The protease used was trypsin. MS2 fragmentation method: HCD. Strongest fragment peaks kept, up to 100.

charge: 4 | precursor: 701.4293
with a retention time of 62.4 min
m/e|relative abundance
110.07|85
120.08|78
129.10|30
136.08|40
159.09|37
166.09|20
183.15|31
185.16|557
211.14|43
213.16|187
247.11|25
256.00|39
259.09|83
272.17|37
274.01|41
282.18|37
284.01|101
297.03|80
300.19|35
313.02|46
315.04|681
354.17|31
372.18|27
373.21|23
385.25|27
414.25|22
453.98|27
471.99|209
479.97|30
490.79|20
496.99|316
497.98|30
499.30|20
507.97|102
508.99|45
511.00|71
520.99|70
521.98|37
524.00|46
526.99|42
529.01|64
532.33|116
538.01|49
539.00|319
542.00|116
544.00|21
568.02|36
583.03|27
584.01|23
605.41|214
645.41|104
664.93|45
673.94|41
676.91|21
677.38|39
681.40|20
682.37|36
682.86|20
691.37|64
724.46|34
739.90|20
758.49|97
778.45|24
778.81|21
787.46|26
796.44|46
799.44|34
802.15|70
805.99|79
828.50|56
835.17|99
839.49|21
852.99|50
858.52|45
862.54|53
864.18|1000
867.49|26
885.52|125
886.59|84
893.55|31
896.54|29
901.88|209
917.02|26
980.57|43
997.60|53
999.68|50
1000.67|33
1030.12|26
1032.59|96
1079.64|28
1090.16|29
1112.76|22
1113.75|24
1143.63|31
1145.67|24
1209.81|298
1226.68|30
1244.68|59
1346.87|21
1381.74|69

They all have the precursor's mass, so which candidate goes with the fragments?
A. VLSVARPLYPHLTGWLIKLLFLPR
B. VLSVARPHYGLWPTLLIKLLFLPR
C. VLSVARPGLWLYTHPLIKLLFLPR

Selected: C, VLSVARPGLWLYTHPLIKLLFLPR.

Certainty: secure, 99%
Explained peaks: 110.07 = H immonium | 120.08 = F immonium | 136.08 = Y immonium | 159.09 = W immonium | 183.15 = PL-CO internal | 185.16 = a2 | 211.14 = PL internal | 213.16 = b2 | 272.17 = y2 | 282.18 = b3-H2O | 300.19 = b3 | 385.25 = y3 | 414.25 = SVAR internal | 532.33 = y4 | 605.41 = y10++ | 645.41 = y5 | 673.94 = y11++ | 724.46 = y12++ | 758.49 = y6 | 802.15 = y20+++ | 805.99 = y13++ | 835.17 = y21+++ | 862.54 = y14++ | 864.18 = y22+++ | 886.59 = y7 | 893.55 = b9 | 901.88 = y23+++ | 999.68 = y8 | 1079.64 = b10 | 1112.76 = y9 | 1209.81 = y10 | 1346.87 = y11